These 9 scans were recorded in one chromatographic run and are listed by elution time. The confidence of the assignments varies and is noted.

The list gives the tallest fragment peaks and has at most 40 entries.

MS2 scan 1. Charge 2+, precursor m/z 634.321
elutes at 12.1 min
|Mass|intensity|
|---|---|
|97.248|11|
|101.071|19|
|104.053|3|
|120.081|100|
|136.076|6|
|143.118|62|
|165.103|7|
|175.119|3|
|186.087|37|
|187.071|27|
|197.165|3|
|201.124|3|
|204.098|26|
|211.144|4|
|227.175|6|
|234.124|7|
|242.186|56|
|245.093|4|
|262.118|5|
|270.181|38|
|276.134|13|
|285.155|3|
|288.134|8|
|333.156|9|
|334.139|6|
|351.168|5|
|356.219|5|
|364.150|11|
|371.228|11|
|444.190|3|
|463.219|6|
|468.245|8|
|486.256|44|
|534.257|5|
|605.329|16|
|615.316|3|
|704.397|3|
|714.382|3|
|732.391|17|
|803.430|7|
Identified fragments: 120.081 -> immonium F | 143.118 -> a1 | 242.186 -> a2 | 486.256 -> b4 | 270.181 -> b2 | 186.087 -> y2-H2O | 187.071 -> y2-NH3 | 204.098 -> y2 | 101.071 -> immonium Q | 732.391 -> b6 | 276.134 -> internal FQ | 364.150 -> internal TDF | 371.228 -> b3 | 333.156 -> y3-H2O | 468.245 -> b4-H2O | 234.124 -> internal NF-CO | 803.430 -> b7 | 334.139 -> y3-NH3 | 463.219 -> internal VTDF | 351.168 -> y3 | 262.118 -> internal NF | 201.124 -> internal VT | 704.397 -> a6 | 714.382 -> b6-H2O | 285.155 -> internal VAN | 615.316 -> b5-H2O
Peptide call: [Carbamidomethyl]-IVTDFVANFQG, medium, 75%
Observed mass: 1266.627 Da

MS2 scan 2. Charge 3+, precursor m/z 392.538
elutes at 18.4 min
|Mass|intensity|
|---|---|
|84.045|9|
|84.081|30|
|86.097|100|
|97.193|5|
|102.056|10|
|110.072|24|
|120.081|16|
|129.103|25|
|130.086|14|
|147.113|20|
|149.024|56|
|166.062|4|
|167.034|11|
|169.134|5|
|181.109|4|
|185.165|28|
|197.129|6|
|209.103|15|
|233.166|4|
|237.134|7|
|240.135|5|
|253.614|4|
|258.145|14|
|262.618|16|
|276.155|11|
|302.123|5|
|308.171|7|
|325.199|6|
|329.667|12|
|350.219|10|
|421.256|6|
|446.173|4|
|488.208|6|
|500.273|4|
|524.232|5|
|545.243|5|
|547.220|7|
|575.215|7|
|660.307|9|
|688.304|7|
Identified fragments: 86.097 -> immonium L/I | 84.081 -> immonium K-NH3 | 185.165 -> a2 | 129.103 -> y1-H2O | 110.072 -> immonium H | 147.113 -> y1 | 262.618 -> y4-H2O++ | 209.103 -> internal HA | 130.086 -> y1-NH3 | 258.145 -> y2-H2O | 276.155 -> y2 | 102.056 -> immonium E | 350.219 -> b3 | 84.045 -> immonium E-H2O | 237.134 -> internal VH | 308.171 -> internal VHA | 421.256 -> b4 | 524.232 -> y4-H2O | 181.109 -> internal HA-CO
Peptide call: LVHAVNEIEK with an aluminium ion in place of three protons (+23.958 Da); the site is not settled, low, 40%
Observed mass: 1174.592 Da

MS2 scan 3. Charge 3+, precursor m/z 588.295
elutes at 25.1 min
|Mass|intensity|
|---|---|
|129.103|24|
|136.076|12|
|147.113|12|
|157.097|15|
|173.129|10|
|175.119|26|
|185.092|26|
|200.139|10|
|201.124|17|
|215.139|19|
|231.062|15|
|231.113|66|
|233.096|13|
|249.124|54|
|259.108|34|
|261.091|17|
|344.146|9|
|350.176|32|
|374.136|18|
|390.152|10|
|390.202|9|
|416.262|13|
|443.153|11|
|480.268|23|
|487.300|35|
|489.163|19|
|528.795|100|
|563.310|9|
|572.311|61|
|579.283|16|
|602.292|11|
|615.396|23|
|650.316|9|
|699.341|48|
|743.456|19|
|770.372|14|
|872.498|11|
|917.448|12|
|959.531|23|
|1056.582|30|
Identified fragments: none
Peptide call: no confident match
Observed mass: 1761.863 Da

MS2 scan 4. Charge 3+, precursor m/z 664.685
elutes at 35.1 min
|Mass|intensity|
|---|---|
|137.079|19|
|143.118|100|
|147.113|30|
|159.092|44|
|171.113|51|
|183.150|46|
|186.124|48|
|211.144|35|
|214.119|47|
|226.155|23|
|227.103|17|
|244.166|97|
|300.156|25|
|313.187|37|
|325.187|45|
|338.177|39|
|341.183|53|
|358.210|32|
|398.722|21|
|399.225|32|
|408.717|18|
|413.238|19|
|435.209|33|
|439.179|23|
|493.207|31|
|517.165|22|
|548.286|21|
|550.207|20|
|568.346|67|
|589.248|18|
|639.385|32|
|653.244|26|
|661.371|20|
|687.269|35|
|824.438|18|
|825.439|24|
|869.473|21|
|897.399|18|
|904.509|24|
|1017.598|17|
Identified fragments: 143.118 -> a2 | 244.166 -> y2 | 568.346 -> y5 | 341.183 -> y3-NH3 | 171.113 -> b2 | 183.150 -> internal PI-CO | 325.187 -> internal PLN | 687.269 -> b6 | 211.144 -> internal PI | 639.385 -> y6 | 358.210 -> y3 | 147.113 -> y1 | 226.155 -> y2-H2O | 517.165 -> internal PE[Cation:Al]EH | 869.473 -> y8 | 550.207 -> b5 | 897.399 -> b8
Peptide call: VAPEEHPILLTEAPLNPK plus an aluminium ion in place of three protons (+23.958 Da), site not determined, fairly high, 90%
Observed mass: 1991.033 Da

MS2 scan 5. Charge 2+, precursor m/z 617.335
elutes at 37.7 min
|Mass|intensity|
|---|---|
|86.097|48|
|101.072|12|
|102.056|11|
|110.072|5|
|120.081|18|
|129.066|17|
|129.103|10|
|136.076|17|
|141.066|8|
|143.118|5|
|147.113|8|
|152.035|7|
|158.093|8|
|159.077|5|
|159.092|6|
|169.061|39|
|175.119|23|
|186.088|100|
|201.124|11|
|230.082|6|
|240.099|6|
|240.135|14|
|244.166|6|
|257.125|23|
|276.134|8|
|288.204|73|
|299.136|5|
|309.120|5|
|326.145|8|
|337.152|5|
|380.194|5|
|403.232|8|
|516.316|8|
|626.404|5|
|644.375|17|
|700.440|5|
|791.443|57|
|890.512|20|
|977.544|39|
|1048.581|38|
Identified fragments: 186.088 -> b2 | 791.443 -> y6 | 86.097 -> immonium L/I | 977.544 -> y8 | 169.061 -> b2-NH3 | 1048.581 -> y9 | 257.125 -> b3 | 175.119 -> y1 | 890.512 -> y7 | 120.081 -> immonium F | 644.375 -> y5 | 101.072 -> immonium Q | 403.232 -> y3 | 141.066 -> internal AS-H2O | 326.145 -> b4-H2O | 516.316 -> y4 | 276.134 -> internal FQ | 158.093 -> a2 | 240.099 -> b3-NH3 | 159.077 -> internal AS
Peptide call: GQASVFQLD[Methyl]VR, medium, 70%
Observed mass: 1232.655 Da

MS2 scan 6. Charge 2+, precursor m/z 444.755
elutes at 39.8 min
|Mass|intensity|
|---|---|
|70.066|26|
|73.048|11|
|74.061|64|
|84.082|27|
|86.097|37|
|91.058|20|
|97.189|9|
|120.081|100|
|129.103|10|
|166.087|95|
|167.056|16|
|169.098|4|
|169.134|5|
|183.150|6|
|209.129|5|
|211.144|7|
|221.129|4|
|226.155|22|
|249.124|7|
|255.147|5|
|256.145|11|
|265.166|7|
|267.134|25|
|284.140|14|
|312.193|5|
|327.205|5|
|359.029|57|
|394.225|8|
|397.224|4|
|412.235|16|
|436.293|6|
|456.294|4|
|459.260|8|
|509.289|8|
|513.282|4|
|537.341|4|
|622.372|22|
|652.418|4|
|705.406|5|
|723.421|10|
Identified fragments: 120.081 -> immonium F | 166.087 -> y1 | 74.061 -> immonium T | 86.097 -> immonium L/I | 84.082 -> immonium K-NH3 | 70.066 -> immonium P | 267.134 -> y2 | 226.155 -> b2 | 622.372 -> b5 | 412.235 -> b3 | 284.140 -> internal PW | 256.145 -> internal PW-CO | 723.421 -> b6 | 509.289 -> b4 | 394.225 -> b3-H2O | 459.260 -> y4-H2O | 249.124 -> y2-H2O | 211.144 -> internal PL | 183.150 -> internal PL-CO | 312.193 -> internal PLT | 705.406 -> b6-H2O | 209.129 -> b2-NH3 | 255.147 -> b4++ | 397.224 -> internal WPL
Peptide call: KPWPLTF, fairly high, 95%
Elemental formula: C46H65N9O9
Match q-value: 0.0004
Observed mass: 887.495 Da

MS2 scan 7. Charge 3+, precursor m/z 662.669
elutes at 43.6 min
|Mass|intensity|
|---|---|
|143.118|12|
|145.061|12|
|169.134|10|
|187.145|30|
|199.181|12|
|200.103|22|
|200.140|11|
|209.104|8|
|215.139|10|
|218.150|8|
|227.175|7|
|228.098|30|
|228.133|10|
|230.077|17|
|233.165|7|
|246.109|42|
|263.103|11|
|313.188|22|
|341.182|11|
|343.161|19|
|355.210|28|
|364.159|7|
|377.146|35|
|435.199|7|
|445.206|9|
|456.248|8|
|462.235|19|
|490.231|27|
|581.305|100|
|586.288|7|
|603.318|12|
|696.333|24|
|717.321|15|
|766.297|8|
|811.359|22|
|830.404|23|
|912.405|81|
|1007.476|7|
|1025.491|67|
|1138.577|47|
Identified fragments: none
Peptide call: none found
Observed mass: 1984.985 Da

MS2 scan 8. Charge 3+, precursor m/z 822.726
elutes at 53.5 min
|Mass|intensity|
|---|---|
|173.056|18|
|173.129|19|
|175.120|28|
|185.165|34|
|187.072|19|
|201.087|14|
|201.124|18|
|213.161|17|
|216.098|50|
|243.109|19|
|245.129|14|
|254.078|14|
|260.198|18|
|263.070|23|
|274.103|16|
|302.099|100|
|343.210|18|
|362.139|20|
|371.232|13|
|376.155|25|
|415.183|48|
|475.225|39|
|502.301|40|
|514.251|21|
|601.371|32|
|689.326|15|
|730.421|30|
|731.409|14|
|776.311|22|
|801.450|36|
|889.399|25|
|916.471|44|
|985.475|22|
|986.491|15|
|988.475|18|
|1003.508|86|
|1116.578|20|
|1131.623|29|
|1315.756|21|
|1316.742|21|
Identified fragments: 302.099 -> b3 | 415.183 -> b4 | 916.471 -> y8 | 502.301 -> y4 | 801.450 -> y7 | 601.371 -> y5 | 730.421 -> y6 | 514.251 -> b5 | 173.056 -> b2 | 260.198 -> y2 | 274.103 -> a3 | 371.232 -> y3-NH3
Peptide call: DGEIVDMLVDC[Carbamidomethyl]SLTDAEVNQLK via the M+2 peak, high, 99%
Elemental formula: C102H170N26O40S2
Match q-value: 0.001
Observed mass: 2465.156 Da (M+2 peak)

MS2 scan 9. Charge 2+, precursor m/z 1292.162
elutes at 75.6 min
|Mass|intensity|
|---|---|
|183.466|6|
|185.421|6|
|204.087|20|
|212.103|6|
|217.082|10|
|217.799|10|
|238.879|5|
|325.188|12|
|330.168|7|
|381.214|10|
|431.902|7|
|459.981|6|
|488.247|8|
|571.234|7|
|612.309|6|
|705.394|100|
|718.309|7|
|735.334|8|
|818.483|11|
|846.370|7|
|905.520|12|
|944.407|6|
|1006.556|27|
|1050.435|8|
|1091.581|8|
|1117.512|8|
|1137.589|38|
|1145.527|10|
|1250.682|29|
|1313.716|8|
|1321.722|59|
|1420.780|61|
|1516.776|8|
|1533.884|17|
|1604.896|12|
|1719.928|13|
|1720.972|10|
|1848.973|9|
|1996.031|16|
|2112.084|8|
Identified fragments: none
Peptide call: unassigned
Observed mass: 2582.309 Da

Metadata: Cleavage enzyme: trypsin. Instrument of acquisition: Q Exactive HF.